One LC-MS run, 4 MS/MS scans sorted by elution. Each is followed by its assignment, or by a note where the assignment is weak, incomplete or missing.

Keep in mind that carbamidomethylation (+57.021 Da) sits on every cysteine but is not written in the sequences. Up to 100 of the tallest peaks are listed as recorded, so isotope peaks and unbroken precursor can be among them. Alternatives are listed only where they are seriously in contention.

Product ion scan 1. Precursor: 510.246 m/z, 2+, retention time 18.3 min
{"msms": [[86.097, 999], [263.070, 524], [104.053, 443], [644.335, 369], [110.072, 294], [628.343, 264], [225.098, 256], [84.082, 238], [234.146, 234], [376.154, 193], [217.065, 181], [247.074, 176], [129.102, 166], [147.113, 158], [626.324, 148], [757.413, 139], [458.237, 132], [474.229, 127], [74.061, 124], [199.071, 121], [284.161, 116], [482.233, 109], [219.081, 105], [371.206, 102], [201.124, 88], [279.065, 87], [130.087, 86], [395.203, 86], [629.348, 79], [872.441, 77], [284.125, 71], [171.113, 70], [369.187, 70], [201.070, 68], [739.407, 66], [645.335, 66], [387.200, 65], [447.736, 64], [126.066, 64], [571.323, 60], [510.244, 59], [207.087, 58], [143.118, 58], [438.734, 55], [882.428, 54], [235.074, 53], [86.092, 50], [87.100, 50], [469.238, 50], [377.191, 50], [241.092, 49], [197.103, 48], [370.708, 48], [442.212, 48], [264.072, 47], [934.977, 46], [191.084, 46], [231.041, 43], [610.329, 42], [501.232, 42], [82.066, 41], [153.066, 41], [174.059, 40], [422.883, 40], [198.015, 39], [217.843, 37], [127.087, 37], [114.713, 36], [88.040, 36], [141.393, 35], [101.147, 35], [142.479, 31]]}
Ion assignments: 84.082 (imm(K-NH3)) | 86.097 (imm(L/I)) | 87.100 (imm(L/I) M+1) | 88.040 (imm(D)) | 104.053 (imm(M)) | 110.072 (imm(H)) | 129.102 (y1-H2O+) | 130.087 (y1-NH3+) | 143.118 (internal LG-CO) | 147.113 (y1+) | 171.113 (internal LG) | 199.071 (b2-CH4SO+) | 201.124 (internal LS) | 234.146 (y2+) | 235.074 (a2+) | 241.092 (internal SH(ox)) | 263.070 (b2+) | 264.072 (b2+ M+1) | 369.187 (y3-H2O+) | 370.708 (y7-NH3++) | 376.154 (b3+) | 387.200 (y3+) | 474.229 (y4+) | 501.232 (prec-H2O++) | 510.244 (prec++) | 626.324 (y6-H2O+) | 644.335 (y6+) | 645.335 (y6+ M+1) | 739.407 (y7-H2O+) | 757.413 (y7+) | 872.441 (y8+)
Proposed peptides:
1) M(ox)DLGLSH(ox)SK (favoured)

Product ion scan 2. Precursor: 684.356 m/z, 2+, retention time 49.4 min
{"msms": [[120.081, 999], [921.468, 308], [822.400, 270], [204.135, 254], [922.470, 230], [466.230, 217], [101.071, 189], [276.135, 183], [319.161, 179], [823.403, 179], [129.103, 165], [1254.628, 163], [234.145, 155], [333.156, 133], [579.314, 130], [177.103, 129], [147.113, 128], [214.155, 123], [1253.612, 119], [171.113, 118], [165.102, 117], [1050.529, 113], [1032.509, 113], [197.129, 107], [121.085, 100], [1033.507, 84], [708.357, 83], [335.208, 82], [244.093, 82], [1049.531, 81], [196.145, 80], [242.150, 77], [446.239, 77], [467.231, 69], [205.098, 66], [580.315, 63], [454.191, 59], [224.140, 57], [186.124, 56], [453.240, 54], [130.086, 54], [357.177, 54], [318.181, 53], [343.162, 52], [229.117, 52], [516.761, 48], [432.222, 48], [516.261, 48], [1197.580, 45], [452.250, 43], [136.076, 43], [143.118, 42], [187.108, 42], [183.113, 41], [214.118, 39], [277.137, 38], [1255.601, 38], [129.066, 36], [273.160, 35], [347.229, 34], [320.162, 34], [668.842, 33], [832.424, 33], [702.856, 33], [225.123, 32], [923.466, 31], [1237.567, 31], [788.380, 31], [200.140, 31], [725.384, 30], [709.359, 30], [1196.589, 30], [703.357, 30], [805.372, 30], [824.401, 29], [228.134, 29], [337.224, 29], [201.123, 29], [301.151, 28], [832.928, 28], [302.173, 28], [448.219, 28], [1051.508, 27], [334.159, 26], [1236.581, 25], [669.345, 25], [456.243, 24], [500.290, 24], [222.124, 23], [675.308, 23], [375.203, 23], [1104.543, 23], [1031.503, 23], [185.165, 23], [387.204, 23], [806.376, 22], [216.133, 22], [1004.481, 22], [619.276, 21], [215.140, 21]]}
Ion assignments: 101.071 (imm(Q)) | 120.081 (imm(F)) | 121.085 (imm(F) M+1) | 129.103 (y1-H2O+) | 130.086 (y1-NH3+) | 143.118 (a2+) | 147.113 (y1+) | 171.113 (b2+) | 177.103 (internal GF-CO) | 186.124 (y2-H2O+) | 187.108 (y2-NH3+) | 200.140 (internal QV-CO) | 204.135 (y2+) | 205.098 (internal GF) | 214.118 (internal VN) | 228.134 (internal QV) | 244.093 (internal NE) | 276.135 (internal FQ) | 277.137 (internal FQ M+1) | 301.151 (y3-H2O+) | 318.181 (b3+) | 319.161 (y3+) | 320.162 (y3+ M+1) | 333.156 (internal GFQ) | 334.159 (internal GFQ M+1) | 343.162 (internal VNE) | 357.177 (internal NEL) | 375.203 (internal FQV) | 432.222 (internal GFQV) | 446.239 (b4+) | 448.219 (y4-H2O+) | 456.243 (internal VNEL) | 466.230 (y4+) | 467.231 (y4+ M+1) | 516.261 (y9-H2O++) | 516.761 (y9-H2O++ M+1) | 579.314 (y5+) | 580.315 (y5+ M+1) | 708.357 (y6+) | 709.359 (y6+ M+1) | 805.372 (y7-NH3+) | 806.376 (y7-NH3+ M+1) | 822.400 (y7+) | 823.403 (y7+ M+1) | 824.401 (y7+ M+2) | 921.468 (y8+) | 922.470 (y8+ M+1) | 923.466 (y8+ M+2) | 1032.509 (y9-NH3+) | 1033.507 (y9-NH3+ M+1) | 1049.531 (y9+) | 1050.529 (y9+ M+1) | 1196.589 (y10+) | 1236.581 (y11-NH3+) | 1253.612 (y11+)
Proposed peptides:
1) IGFQVNELFDGK via the M+1 peak (secure)
Theoretical neutral mass: 1365.6929 Da
Explained intensity: 74%
From protein: Adenylosuccinate synthetase (purA, B0MBL3)
Residues: 142-153

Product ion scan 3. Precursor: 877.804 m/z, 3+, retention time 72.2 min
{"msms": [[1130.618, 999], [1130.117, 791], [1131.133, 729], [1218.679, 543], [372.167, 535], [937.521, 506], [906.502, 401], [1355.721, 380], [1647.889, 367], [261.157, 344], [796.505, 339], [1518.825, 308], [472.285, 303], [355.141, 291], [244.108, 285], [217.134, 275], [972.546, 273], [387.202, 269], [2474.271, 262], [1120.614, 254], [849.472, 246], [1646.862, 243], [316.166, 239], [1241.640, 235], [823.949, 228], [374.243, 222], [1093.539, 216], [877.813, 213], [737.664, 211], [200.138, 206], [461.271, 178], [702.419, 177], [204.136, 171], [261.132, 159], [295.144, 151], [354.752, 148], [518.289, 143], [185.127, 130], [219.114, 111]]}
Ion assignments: 185.127 (internal AL) | 204.136 (y2+) | 219.114 (internal FA) | 244.108 (b2+) | 261.157 (y3+) | 316.166 (internal PFA) | 355.141 (b3-NH3+) | 372.167 (b3+) | 374.243 (y4+) | 387.202 (internal PFAA) | 461.271 (y5+) | 702.419 (y8+) | 823.949 (y17++) | 849.472 (y9+) | 906.502 (y10+) | 972.546 (y20++) | 1130.117 (y23++) | 1130.618 (y23++ M+1) | 1218.679 (y13+) | 1355.721 (y14+) | 1518.825 (y15+) | 1646.862 (y17+)
Proposed peptides:
1) WGQPFAALLGAYHAQIGFGLASIGGK via the M+1 peak (secure)
Theoretical neutral mass: 2629.3805 Da
Explained intensity: 61%
From protein: Phosphoribosylformylglycinamidine synthase (ANACAC_00434, B0MA60)
Residues: 758-783

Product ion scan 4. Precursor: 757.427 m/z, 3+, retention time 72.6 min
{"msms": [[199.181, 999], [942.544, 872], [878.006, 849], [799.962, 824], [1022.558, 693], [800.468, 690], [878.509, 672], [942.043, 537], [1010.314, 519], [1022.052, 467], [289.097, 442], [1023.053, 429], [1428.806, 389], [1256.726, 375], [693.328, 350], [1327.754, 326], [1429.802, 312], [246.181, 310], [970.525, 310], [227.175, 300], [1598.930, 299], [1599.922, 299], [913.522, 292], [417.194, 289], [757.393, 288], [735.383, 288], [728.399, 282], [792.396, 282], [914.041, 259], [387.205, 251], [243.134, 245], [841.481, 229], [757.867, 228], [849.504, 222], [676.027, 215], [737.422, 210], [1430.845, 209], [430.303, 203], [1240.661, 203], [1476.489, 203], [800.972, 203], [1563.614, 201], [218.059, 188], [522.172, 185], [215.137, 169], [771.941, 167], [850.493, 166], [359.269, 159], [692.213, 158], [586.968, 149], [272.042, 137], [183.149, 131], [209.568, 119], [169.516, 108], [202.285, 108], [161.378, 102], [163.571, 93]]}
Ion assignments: 199.181 (a2+) | 215.137 (internal IT) | 218.059 (internal CG) | 227.175 (b2+) | 246.181 (y2+) | 289.097 (internal CGA) | 359.269 (y3+) | 387.205 (b3+) | 430.303 (y4+) | 799.962 (y15++) | 800.468 (y15++ M+1) | 800.972 (y15++ M+2) | 849.504 (y16++) | 878.006 (y17++) | 878.509 (y17++ M+1) | 913.522 (y18++) | 942.043 (y19++) | 942.544 (y19++ M+1) | 1022.052 (y20++) | 1022.558 (y20++ M+1) | 1023.053 (y20++ M+2) | 1256.726 (y11+) | 1327.754 (y12+) | 1428.806 (y13+) | 1429.802 (y13+ M+1) | 1598.930 (y15+) | 1599.922 (y15+ M+1)
Proposed peptides:
1) LLCGAGVGITADILDRVDALVK via the M+1 peak (secure)
Theoretical neutral mass: 2268.2512 Da
Explained intensity: 65%
From protein: Inosine-5'-monophosphate dehydrogenase (guaB, B0MGB3)
Residues: 216-237

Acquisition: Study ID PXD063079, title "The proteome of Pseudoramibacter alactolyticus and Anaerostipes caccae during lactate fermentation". The study's record names Anaerostipes caccae and Pseudoramibacter alactolyticus. Proteomics of the chain-elongating bacteria Pseudoramibacter alactolyticus and Anaerostipes caccae grown on lactate with added acetate. For P. alactolyticus, the effect of leaving out acetate on the soluble proteome was also tested by comparing cultures grown on lactate with and without acetate. Experimental condition: material: cells; time: mid-exponential phase. The sample was digested using trypsin. Spectra were recorded on Q Exactive using HCD fragmentation.